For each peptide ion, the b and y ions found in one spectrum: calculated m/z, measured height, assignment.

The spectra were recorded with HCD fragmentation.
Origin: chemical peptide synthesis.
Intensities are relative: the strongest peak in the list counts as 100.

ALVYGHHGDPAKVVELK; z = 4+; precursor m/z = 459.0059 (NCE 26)
    147.1128, 10 y1
    185.1284, 31 b2
    260.1969, 28 y2
    284.1969, 4 b3
    358.2393, 4 y6(2+)
    389.2395, 2 y3
    393.7578, 1 y7(2+)
    398.2277, 1 y11(3+)
    442.2842, 98 y8(2+)
    443.9140, 3 y12(3+)
    449.2386, 3 b13(3+)
    462.9211, 12 y13(3+)
    475.7276, 3 b9(2+)
    488.3079, 7 y4
    517.2756, 48 y14(3+)
    528.3084, 6 y10(2+)
    550.2984, 100 y15(3+)
    587.3763, 10 y5
    587.9930, 8 y16(3+)
    596.8379, 15 y11(2+)
    665.3673, 3 y12(2+)
    693.8781, 26 y13(2+)
    715.4713, 8 y6
    775.4097, 23 y14(2+)
    786.5084, 3 y7
    883.5612, 5 y8

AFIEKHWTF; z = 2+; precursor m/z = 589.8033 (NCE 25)
    166.0863, 18 y1
    219.1128, 86 b2
    267.1339, 48 y2
    332.1969, 21 b3
    363.7003, 1 b6(2+)
    424.2085, 5 y6(2+)
    453.2133, 10 y3
    456.7400, 20 b7(2+)
    461.2395, 11 b4
    480.7505, 100 y7(2+)
    507.2638, 93 b8(2+)
    554.2847, 43 y8(2+)
    718.3671, 31 y5
    726.3933, 12 b6
    847.4097, 66 y6
    912.4727, 32 b7
    960.4938, 73 y7
    1013.5203, 5 b8
    1107.5621, 2 y8

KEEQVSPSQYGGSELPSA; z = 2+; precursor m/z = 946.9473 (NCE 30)
    177.0870, 7 y2
    274.1397, 100 y3
    387.2238, 7 y4
    515.2460, 2 b4
    588.7802, 2 b10(2+)
    614.3144, 15 b5
    617.2910, 2 b11(2+)
    645.8017, 2 b12(2+)
    689.3177, 2 b13(2+)
    701.3464, 16 b6
    717.3414, 1 y8
    753.8390, 2 b14(2+)
    798.3992, 1 b7
    810.3810, 1 b15(2+)
    880.4047, 1 y9
    885.4312, 2 b8
    902.4234, 2 b17(2+)
    1013.4898, 8 b9
    1176.5531, 6 b10
    1192.5481, 2 y12
    1233.5746, 2 b11
    1290.5961, 2 b12

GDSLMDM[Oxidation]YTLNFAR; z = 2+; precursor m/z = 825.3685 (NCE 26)
    173.0557, 3 b2
    175.1190, 15 y1
    246.1561, 25 y2
    260.0877, 40 b3
    373.1718, 28 b4
    393.2245, 29 y3
    504.2122, 13 b5
    507.2674, 55 y4
    516.2526, 4 y8(2+)
    573.7661, 3 y9(2+)
    619.2392, 6 b6
    620.3515, 41 y5
    639.2863, 23 y10(2+)
    695.8283, 16 y11(2+)
    721.3992, 82 y6
    739.3444, 6 y12(2+)
    766.2746, 10 b7
    884.4625, 83 y7
    929.3380, 6 b8
    1030.3856, 4 b9
    1031.4979, 35 y8
    1143.4697, 3 b10
    1146.5248, 100 y9
    1257.5126, 2 b11
    1277.5653, 71 y10
    1390.6494, 3 y11
    1404.5811, 3 b12

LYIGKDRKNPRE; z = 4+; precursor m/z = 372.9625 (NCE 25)
    267.1559, 1 y6(3+)
    277.1547, 8 b2
    367.2037, 10 y9(3+)
    400.2303, 5 y6(2+)
    401.2143, 2 y3
    404.8984, 62 y10(3+)
    457.7438, 7 y7(2+)
    459.2529, 100 y11(3+)
    521.7913, 5 y8(2+)
    550.3020, 91 y9(2+)
    606.8440, 10 y10(2+)

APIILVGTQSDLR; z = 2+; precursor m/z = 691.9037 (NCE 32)
    169.0972, 46 b2
    175.1190, 7 y1
    282.1812, 70 b3
    288.2030, 54 y2
    395.2653, 48 b4
    403.2299, 2 y3
    490.2620, 5 y4
    508.3493, 24 b5
    607.4178, 6 b6
    618.3206, 5 y5
    656.3852, 1 y12(2+)
    719.3682, 14 y6
    776.3897, 100 y7
    875.4581, 80 y8
    988.5422, 69 y9
    1101.6262, 35 y10
    1214.7103, 11 y11

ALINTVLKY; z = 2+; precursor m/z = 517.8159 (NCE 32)
    182.0812, 25 y1
    185.1284, 98 b2
    298.2125, 11 b3
    310.1761, 95 y2
    369.2133, 2 y6(2+)
    423.2602, 44 y3
    425.7553, 5 y7(2+)
    513.3031, 6 b5
    522.3286, 19 y4
    612.3715, 8 b6
    623.3763, 36 y5
    725.4556, 2 b7
    737.4192, 97 y6
    850.5033, 100 y7
    963.5873, 6 y8

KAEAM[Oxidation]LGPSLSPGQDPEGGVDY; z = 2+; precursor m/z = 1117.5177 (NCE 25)
    182.0812, 1 y1
    200.1394, 1 b2
    297.1081, 10 y2
    329.1819, 3 b3
    396.1765, 2 y3
    400.2191, 5 b4
    453.1980, 2 y4
    510.2195, 7 y5
    547.2545, 10 b5
    639.2620, 2 y6
    660.3385, 28 b6
    717.3600, 24 b7
    736.3148, 79 y7
    749.8640, 3 b15(2+)
    798.3903, 2 b16(2+)
    814.4128, 2 b8
    851.3417, 20 y8
    862.9116, 8 b17(2+)
    891.4224, 7 b18(2+)
    901.4448, 10 b9
    919.9331, 24 b19(2+)
    969.4673, 41 b20(2+)
    979.4003, 3 y9
    1014.5289, 56 b10
    1026.9807, 21 b21(2+)
    1036.4218, 3 y10
    1101.5609, 100 b11
    1133.4746, 88 y11
    1198.6136, 2 b12
    1220.5066, 29 y12
    1255.6351, 2 b13
    1333.5907, 3 y13
    1383.6937, 12 b14
    1498.7206, 13 b15
    1517.6754, 2 y15

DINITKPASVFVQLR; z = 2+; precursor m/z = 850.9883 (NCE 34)
    175.1190, 4 y1
    229.1183, 22 b2
    288.2030, 1 y2
    343.1612, 44 b3
    416.2616, 2 y3
    456.2453, 6 b4
    508.7980, 2 y9(2+)
    515.3300, 2 y4
    557.2930, 4 b5
    572.8455, 3 y10(2+)
    662.3984, 3 y5
    761.4669, 2 y6
    848.4988, 4 y7
    919.5359, 5 y8
    1016.5887, 100 y9
    1144.6837, 16 y10
    1245.7313, 26 y11
    1358.8154, 3 y12
    1472.8584, 2 y13

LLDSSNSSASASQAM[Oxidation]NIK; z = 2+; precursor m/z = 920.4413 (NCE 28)
    147.1128, 16 y1
    227.1754, 22 b2
    260.1969, 10 y2
    342.2024, 27 b3
    374.2398, 20 y3
    429.2344, 16 b4
    516.2664, 8 b5
    521.2752, 22 y4
    592.3123, 39 y5
    630.3093, 10 b6
    717.3414, 16 b7
    720.3709, 24 y6
    749.8438, 8 y15(2+)
    804.3734, 10 b8
    807.4029, 73 y7
    863.8992, 8 y17(2+)
    875.4105, 12 b9
    878.4400, 47 y8
    962.4425, 8 b10
    965.4720, 100 y9
    1033.4796, 6 b11
    1036.5092, 63 y10
    1120.5117, 4 b12
    1123.5413, 61 y11
    1210.5732, 49 y12
    1324.6162, 31 y13
    1411.6482, 14 y14
    1498.6802, 10 y15
    1613.7072, 8 y16

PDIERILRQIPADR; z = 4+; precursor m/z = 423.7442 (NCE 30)
    175.1190, 9 y1
    213.0870, 3 b2
    229.6215, 3 y4(2+)
    361.1830, 2 y3
    374.5524, 1 b9(3+)
    413.2544, 3 y10(3+)
    419.2451, 1 b7(2+)
    456.2686, 3 y11(3+)
    458.2358, 11 y4
    493.9633, 27 y12(3+)
    497.2956, 2 b8(2+)
    532.3057, 100 y13(3+)
    541.3275, 2 y9(2+)
    561.3250, 1 b9(2+)
    571.3198, 1 y5
    617.8669, 2 b10(2+)
    699.3784, 1 y6

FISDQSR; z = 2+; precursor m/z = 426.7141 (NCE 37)
    175.1190, 20 y1
    261.1598, 4 b2
    262.1510, 5 y2
    390.2096, 52 y3
    505.2365, 6 y4
    592.2686, 100 y5
    705.3526, 13 y6

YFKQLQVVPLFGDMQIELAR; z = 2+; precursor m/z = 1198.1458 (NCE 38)
    175.1190, 18 y1
    246.1561, 5 y2
    311.1390, 10 b2
    359.2401, 19 y3
    439.2340, 6 b3
    488.2827, 8 y4
    567.2925, 38 b4
    601.3668, 5 y5
    680.3766, 12 b5
    729.4254, 6 y6
    808.4352, 6 b6
    860.4658, 72 y7
    907.5036, 6 b7
    975.4928, 4 y8
    1006.5720, 3 b8
    1032.5143, 12 y9
    1179.5826, 11 y10
    1292.6667, 5 y11
    1389.7195, 100 y12
    1488.7880, 26 y13
    1587.8563, 11 y14
    1715.9149, 5 y15
    1828.9990, 2 y16

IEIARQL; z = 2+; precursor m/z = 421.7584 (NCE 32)
    132.1019, 6 y1
    243.1339, 30 b2
    260.1605, 3 y2
    356.2180, 1 b3
    416.2616, 6 y3
    487.2987, 45 y4
    583.3562, 4 b5
    600.3828, 100 y5
    711.4148, 9 b6
    729.4254, 66 y6